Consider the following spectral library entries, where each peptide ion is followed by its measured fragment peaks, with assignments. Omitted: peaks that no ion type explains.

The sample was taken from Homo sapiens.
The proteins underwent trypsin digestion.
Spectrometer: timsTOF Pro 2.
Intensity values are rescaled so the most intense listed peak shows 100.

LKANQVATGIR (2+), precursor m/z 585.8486
295.207 : 2 = b3-18
314.148 : 2 = int(ANQ)
345.225 : 3 = y3
427.261 : 2 = b4
442.254 : 2 = b9^2
446.272 : 3 = y4
456.746 : 1 = y9-17^2
517.307 : 18 = y5
555.327 : 2 = b5
616.378 : 17 = y6
654.384 : 2 = b6
727.414 : 1 = y7-17
744.434 : 21 = y7
858.479 : 52 = y8
911.508 : 4 = y9-18
929.513 : 95 = y9
1057.607 : 35 = y10
1170.698 : 100 = parent
Certainty: confident

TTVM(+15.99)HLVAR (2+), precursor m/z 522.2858
246.159 : 9 = y2
458.305 : 39 = y4
513.277 : 9 = parent-18^2
595.364 : 100 = y5
635.354 : 11 = b6-64
678.406 : 78 = y6-64
699.361 : 8 = b6
742.402 : 65 = y6
841.474 : 43 = y7
Certainty: confident